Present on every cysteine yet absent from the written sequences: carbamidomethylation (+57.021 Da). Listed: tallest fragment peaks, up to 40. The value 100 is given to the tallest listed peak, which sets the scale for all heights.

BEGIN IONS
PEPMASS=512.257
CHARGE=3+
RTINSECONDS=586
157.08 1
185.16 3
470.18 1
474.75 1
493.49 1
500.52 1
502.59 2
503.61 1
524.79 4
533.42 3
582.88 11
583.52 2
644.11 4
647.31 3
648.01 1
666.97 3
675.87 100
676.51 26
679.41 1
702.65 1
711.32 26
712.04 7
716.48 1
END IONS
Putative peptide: IAGEVQM[+15.9949]GKETAER 0.90
Modifications: oxidation on M7 | Calculated mass: 1533.7457 Da | Explained intensity: 73% | Neutral mass: 1533.749 Da
Peak assignments:
* 533.42 = y9++
* 582.88 = y10++
* 647.31 = y11++
* 675.87 = y12++
* 711.32 = y13++
* 185.16 = b2
* 666.97 = y12-H2O++

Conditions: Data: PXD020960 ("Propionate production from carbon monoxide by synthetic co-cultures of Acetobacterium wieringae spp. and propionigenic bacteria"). Species listed for the study: Acetobacterium wieringae and Anaerotignum neopropionicum DSM 3847. Protease used: trypsin. MS/MS on LTQ Orbitrap, fragmentation by CID. Fragment tolerance: 0.5 m/z.